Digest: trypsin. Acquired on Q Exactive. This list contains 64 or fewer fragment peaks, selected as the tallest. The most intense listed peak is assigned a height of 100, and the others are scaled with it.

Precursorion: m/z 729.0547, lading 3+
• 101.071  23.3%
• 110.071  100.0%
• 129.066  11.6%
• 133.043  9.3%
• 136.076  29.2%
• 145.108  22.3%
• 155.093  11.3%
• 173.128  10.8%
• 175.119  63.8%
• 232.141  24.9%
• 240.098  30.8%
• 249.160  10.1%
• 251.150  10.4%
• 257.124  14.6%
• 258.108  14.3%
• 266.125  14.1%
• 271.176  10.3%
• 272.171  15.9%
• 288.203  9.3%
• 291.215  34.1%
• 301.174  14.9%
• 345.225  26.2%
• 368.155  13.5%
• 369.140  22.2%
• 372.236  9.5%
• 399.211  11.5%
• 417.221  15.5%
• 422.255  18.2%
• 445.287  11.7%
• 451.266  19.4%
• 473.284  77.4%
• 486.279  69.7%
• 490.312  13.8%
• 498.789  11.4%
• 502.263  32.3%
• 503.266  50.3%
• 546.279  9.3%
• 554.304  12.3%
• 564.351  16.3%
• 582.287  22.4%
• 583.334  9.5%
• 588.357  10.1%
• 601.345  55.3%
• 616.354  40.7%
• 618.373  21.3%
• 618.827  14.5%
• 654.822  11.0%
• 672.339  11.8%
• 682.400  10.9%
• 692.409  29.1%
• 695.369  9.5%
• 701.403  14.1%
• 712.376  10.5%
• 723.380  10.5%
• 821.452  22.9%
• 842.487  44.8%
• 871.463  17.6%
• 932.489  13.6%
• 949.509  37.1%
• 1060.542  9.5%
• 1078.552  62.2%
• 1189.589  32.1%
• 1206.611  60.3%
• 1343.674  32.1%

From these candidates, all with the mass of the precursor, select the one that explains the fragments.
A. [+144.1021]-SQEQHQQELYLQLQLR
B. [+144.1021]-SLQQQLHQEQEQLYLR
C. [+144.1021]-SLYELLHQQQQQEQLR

It's B: [+144.1021]-SLQQQLHQEQEQLYLR.

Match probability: 99%
Peaks accounted for:
101.071,imm(Q)
110.071,imm(H)
136.076,imm(Y)
145.108,whole tag
175.119,y1+
232.141,b1+
240.098,internal QE-H2O
251.150,internal LH
257.124,internal QQ
258.108,internal QE
266.125,internal HQ
271.176,y2-NH3+
288.203,y2+
345.225,b2+
445.287,a3+
451.266,y3+
473.284,b3+
554.304,b8++
564.351,y4+
583.334,b4-H2O+
601.345,b4+
618.827,b9++
672.339,y10++
692.409,y5+
712.376,b5-NH3+
723.380,p-NH3+++
821.452,y6+
842.487,b6+
932.489,y7-NH3+
949.509,y7+
1060.542,y8-H2O+
1078.552,y8+
1189.589,y9-NH3+
1206.611,y9+
1343.674,y10+